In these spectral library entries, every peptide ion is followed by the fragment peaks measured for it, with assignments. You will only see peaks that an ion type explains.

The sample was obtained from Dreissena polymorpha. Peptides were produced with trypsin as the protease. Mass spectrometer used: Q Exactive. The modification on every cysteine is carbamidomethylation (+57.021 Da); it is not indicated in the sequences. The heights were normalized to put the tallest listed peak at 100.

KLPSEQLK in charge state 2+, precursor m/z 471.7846
[
> 70.066 <18> (P immonium)
> 84.045 <6> (E-H2O immonium)
> 84.081 <51> (K-NH3 immonium)
> 86.097 <31> (L/I immonium)
> 101.071 <9> (Q immonium)
> 101.108 <5> (a1)
> 102.055 <3> (E immonium)
> 129.102 <100> (y1-H2O)
> 130.086 <6> (y1-NH3)
> 147.113 <9> (y1)
> 224.176 <3> (b2-H2O)
> 242.186 <6> (b2)
> 260.197 <2> (y2)
> 314.134 <2> (int. PSE)
> 351.195 <6> (y6(2+))
> 371.190 <2> (int. EQL)
> 388.254 <2> (y3)
> 442.191 <11> (int. PSEQ)
> 555.276 <6> (int. PSEQL)
> 604.328 <7> (y5)
> 701.383 <40> (y6)
]
Conf.: 95%